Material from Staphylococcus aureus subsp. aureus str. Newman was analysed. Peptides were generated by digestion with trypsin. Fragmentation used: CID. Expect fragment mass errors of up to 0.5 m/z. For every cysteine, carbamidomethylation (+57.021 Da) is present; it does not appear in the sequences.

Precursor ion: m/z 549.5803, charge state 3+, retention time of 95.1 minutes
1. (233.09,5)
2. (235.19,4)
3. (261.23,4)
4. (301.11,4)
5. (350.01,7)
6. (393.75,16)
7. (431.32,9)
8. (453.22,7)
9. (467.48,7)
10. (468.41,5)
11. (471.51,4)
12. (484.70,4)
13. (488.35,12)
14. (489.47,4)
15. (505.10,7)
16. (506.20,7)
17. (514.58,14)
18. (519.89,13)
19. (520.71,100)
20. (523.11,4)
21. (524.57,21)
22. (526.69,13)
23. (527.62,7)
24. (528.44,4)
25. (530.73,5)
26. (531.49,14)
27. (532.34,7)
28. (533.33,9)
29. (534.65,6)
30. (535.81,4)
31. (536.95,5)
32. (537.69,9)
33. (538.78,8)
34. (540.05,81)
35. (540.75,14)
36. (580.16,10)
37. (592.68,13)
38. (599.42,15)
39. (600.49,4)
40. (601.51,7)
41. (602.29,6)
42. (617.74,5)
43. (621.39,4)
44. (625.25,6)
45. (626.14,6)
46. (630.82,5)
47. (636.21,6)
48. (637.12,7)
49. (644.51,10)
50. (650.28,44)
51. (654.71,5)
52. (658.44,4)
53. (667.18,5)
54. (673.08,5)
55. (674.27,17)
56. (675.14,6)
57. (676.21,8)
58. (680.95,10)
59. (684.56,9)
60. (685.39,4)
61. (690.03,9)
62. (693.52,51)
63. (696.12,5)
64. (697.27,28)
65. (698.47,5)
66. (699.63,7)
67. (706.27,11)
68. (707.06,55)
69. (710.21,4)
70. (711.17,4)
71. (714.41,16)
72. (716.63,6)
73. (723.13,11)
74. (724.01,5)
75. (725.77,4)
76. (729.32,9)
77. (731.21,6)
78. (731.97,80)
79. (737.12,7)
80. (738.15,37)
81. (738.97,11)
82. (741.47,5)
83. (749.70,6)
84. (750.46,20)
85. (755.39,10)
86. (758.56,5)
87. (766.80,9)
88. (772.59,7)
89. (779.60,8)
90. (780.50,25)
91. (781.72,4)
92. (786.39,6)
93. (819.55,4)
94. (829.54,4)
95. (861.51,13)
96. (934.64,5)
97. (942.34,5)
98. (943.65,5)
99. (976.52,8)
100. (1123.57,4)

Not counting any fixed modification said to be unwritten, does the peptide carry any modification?
Yes, this peptide has a heavy SILAC label on K14.

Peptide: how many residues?
Peptide length = 14 residues.

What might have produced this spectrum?
SPDSHFDFDMELAK[Label:13C(6)15N(2)] [99%]

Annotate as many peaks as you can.
599.42: y5 | 714.41: y6 +D | 861.51: y7 +F | 431.32: y7²⁺ | 976.52: y8 +D | 1123.57: y9 +F | 674.27: y11²⁺ +SH | 731.97: y12²⁺ +D | 780.50: y13²⁺ +P | 520.71: y13³⁺ | 786.39: b7 | 393.75: b7²⁺ | 723.13: y12-H2O²⁺ | 738.15: b13-H2O²⁺ | 524.57: b9²⁺ or b5 | 600.49: y5 13C

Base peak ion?
It is y13³⁺ at m/z 520.71: the last 13 residues (PDSHFDFDMELAK), charge 3+.

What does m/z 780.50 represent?
The peak at m/z 780.50 is assigned to y13²⁺, which represents the last 13 residues (PDSHFDFDMELAK), charge 2+.

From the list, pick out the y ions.
y5, y6, y7, y8, y9, y11, y12 and y13.